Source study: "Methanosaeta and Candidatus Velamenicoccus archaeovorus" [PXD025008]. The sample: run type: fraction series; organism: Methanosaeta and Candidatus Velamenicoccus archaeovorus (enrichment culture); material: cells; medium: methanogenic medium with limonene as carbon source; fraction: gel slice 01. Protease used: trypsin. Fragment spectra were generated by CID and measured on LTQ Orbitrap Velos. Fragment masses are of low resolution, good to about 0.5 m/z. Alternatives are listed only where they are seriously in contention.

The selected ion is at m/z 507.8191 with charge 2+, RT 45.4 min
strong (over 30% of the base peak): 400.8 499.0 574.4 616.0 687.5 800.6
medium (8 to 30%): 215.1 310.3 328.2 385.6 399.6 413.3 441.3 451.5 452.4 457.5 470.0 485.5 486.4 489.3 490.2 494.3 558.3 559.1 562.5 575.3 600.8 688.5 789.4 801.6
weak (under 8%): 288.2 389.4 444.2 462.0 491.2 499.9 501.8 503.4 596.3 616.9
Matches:
  LTLLANTLR (0.99)
Modified residues: none
Formula: C45H83N13O13
Mass error: +0.3 ppm
Matched intensity: 62%
Bond coverage: 7 of 8
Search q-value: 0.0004
Order taken from the database: L8-R9
Explained peaks: [(215.1, "b(2)"), (288.2, "y(2)"), (310.3, "b(3)-H2O"), (328.2, "b(3)"), (389.4, "y(3)"), (400.8, "y(7)++"), (413.3, "a(4)"), (441.3, "b(4)"), (451.5, "y(8)++"), (494.3, "b(5)-H2O"), (499.0, "parent-H2O++"), (503.4, "y(4)"), (574.4, "y(5)"), (575.3, "y(5) isotope"), (687.5, "y(6)"), (688.5, "y(6) isotope"), (800.6, "y(7)"), (801.6, "y(7) isotope")]